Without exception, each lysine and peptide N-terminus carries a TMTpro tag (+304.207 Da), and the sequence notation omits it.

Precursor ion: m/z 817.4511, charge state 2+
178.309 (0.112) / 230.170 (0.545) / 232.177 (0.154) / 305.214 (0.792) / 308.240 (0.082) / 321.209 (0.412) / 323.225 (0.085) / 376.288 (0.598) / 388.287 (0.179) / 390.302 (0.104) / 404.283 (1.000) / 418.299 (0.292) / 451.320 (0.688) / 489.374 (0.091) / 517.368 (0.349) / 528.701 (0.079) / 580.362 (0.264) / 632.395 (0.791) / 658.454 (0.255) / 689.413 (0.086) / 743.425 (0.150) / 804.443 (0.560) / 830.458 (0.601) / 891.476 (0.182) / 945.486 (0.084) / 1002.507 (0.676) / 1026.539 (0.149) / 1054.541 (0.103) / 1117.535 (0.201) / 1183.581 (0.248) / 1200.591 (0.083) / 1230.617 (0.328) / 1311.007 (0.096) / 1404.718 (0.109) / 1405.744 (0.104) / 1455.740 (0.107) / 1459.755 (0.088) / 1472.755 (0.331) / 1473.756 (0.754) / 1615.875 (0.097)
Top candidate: VLDGDSYEK
Confidence: 99%
Molecular formula: C60[13C]14H118N12[15N]4O24
Calculated mass: 1632.8856 Da
Precursor mass error: +1.3 ppm
Bonds covered: 8 of 8
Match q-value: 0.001
Neutral mass: 1632.888 Da
Termini: one end was not made by the enzyme
Order not shown by the fragments: none
Interpreted peaks:
| m/z | ion |
|---|---|
| 305.21 | intact tag |
| 376.29 | a1 |
| 404.28 | b1 |
| 451.32 | y1 |
| 489.37 | a2 |
| 517.37 | b2 |
| 580.36 | y2 |
| 632.40 | b3 |
| 689.41 | b4 |
| 743.43 | y3 |
| 804.44 | b5 |
| 830.46 | y4 |
| 891.48 | b6 |
| 945.49 | y5 |
| 1002.51 | y6 |
| 1026.54 | a7 |
| 1054.54 | b7 |
| 1117.54 | y7 |
| 1183.58 | b8 |
| 1230.62 | y8 |

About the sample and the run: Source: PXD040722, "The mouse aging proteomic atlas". The biological material was derived from Mus musculus. Recorded for this sample: strain: C57BL/6J; genotype: wild type; mixed in run: ages 6, 15, 24 and 30 months. The digesting enzyme was trypsin. Which instrument? Orbitrap Fusion Lumos.